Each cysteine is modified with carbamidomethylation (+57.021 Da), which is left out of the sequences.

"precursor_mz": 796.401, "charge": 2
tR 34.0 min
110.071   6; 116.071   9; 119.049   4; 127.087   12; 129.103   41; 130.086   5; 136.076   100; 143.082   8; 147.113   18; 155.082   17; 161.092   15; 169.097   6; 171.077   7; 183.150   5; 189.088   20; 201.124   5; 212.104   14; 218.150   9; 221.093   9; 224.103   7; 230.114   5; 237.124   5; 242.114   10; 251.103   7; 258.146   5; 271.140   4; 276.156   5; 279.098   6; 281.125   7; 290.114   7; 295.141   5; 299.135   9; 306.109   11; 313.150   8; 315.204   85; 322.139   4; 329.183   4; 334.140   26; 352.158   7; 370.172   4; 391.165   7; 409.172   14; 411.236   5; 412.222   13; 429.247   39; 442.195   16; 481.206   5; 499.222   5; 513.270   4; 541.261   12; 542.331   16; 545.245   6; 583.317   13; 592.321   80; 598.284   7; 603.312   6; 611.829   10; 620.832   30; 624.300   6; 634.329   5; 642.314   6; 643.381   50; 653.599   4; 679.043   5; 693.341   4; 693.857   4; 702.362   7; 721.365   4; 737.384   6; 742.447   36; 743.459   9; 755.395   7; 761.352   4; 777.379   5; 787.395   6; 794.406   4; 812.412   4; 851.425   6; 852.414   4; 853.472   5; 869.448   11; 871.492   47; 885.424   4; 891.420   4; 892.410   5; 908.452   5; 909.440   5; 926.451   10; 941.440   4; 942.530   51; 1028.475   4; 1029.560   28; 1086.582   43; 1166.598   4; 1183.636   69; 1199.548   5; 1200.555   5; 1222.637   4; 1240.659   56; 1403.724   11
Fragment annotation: 147.11 is y1 +K, 218.15 is y2 +A, 315.20 is y3 +P, 429.25 is y4 +N, 542.33 is y5 +L, 643.38 is y6 +T, 742.45 is y7 +V, 871.49 is y8 +E, 942.53 is y9 +A, 1029.56 is y10 +S, 1086.58 is y11 +G, 1183.64 is y12 +P, 592.32 is y12++, 1240.66 is y13 +G, 620.83 is y13++, 1403.72 is y14 +Y, 702.36 is y14++, 189.09 is b2 +ST, 409.17 is b4 +YG, 129.10 is y1-H2O, 130.09 is y1-NH3, 201.12 is y2-NH3, 411.24 is y4-H2O, 412.22 is y4-NH3, 1166.60 is y12-NH3, 583.32 is y12-H2O++, 1222.64 is y13-H2O, 611.83 is y13-H2O++, 693.86 is y14-NH3++, 171.08 is b2-H2O, 334.14 is b3-H2O, 391.17 is b4-H2O, 161.09 is a2, 787.40 is parent-H2O++, 127.09 is int. GP-CO, 155.08 is int. GP, 169.10 is int. PA, 212.10 is int. NP, 221.09 is int. YG, 224.10 is int. PGS-H2O, 242.11 is int. PGS, 299.14 is int. GPGS, 313.15 is int. PGSA, 322.14 is int. TYG, 329.18 is int. TLN, 442.20 is int. PGSAE, 541.26 is int. PGSAEV, 136.08 is imm. Y
Putative IDs: {"STYGPGSAEVTLNPAK": 0.99}
Chemical formula: C69H110N18O25
Matched intensity: 79%
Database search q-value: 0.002
Source protein: Elongation factor 1-beta (FUG_LOCUS257877, A0A2H3FTD3)
Position in protein: 79-94
Precursor neutral mass: 1590.787 Da
Order taken from the database: S1-T2

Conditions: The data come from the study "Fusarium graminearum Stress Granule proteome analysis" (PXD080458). The sample was sourced from Fusarium graminearum. Sample details: extract: stress granule-enriched fraction. The protease used was trypsin. Note that the instrument was Q Exactive.